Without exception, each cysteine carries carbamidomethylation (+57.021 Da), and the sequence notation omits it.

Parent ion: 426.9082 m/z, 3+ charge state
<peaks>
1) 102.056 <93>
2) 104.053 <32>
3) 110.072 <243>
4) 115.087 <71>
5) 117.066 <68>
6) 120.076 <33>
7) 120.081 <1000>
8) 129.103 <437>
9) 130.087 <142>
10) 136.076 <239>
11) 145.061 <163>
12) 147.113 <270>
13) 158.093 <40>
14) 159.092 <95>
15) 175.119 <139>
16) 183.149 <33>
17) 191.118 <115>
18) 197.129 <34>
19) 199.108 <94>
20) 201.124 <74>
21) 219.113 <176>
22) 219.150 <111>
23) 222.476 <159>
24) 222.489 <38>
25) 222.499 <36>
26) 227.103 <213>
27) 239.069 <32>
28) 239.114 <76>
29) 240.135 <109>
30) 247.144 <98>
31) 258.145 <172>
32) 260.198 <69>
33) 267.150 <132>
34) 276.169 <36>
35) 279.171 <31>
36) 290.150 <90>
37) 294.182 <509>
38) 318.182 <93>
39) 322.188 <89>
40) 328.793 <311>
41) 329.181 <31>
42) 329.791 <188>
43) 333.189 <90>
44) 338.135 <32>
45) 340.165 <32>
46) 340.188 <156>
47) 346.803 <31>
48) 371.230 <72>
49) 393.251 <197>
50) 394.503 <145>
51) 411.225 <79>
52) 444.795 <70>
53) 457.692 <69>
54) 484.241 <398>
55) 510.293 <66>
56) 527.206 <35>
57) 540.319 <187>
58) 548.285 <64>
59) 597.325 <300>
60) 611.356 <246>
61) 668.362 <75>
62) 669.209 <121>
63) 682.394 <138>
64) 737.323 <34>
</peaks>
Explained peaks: 147.113 y1 | 294.182 y2 | 393.251 y3 | 197.129 y3²⁺ | 540.319 y4 | 611.356 y5 | 682.394 y6 | 258.145 b2 | 484.241 b4 | 597.325 b5 | 668.362 b6 | 129.103 y1-H2O | 130.087 y1-NH3 | 276.169 y2-H2O | 333.189 y6-NH3²⁺ | 240.135 b2-H2O | 191.118 internal AF-CO | 199.108 internal EP-CO | 219.113 internal AF | 219.150 internal FV-CO | 227.103 internal EP | 247.144 internal FV | 290.150 internal AAF | 318.182 internal AFV | 340.188 internal PEL | 411.225 internal PELA | 102.056 imm. E | 120.081 imm. F
Best match: KEPELAAFVFK [99%]
Molecular formula: C62H95N13O16; Monoisotopic mass: 1277.7020 Da; Cleavages seen: 8 of 10; Protein's organism: Homo sapiens; Neutral mass: 1277.703 Da; Residues whose order the peaks leave open: K1-E2, P3-E4

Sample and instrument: The sample originates from Homo sapiens. Experimental condition: material: bladder tissue; method: LC-MS/MS, Q Exactive HF. Enzyme: trypsin. Frag. method: HCD.